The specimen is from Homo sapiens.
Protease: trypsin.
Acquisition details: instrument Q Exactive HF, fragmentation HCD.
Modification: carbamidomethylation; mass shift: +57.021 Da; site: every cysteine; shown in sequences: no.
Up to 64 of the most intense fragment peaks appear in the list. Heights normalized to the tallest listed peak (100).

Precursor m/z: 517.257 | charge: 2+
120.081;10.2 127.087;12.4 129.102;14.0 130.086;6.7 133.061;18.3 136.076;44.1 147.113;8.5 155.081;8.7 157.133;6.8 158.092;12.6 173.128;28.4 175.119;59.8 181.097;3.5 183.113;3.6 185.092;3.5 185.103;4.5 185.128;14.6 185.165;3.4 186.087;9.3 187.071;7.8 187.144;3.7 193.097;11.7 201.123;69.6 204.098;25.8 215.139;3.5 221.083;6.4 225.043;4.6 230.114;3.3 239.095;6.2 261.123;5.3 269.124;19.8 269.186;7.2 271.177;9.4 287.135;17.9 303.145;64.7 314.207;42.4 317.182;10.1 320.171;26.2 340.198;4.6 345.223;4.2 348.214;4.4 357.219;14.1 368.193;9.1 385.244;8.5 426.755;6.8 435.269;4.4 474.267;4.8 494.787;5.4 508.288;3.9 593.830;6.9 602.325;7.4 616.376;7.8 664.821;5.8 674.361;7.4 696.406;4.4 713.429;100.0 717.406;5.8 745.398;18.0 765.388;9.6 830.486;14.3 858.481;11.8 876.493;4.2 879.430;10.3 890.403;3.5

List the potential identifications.
GPNYQEGLR
Probability correct: 99%

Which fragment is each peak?
175.119: y1
136.076: imm(Y)
269.124: b3
158.092: y1-NH3
127.087: a2
879.430: y7
765.388: y6
271.177: y2-NH3
155.081: b2
602.325: y5
474.267: y4
345.223: y3

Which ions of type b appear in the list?
b2 and b3.

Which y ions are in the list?
y1, y3, y4, y5, y6 and y7.

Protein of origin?
ATP-citrate synthase (ACLY, P53396), residues 381 to 389.

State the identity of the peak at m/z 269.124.
m/z 269.124 represents b3, namely the first 3 residues (GPN), charge 1+.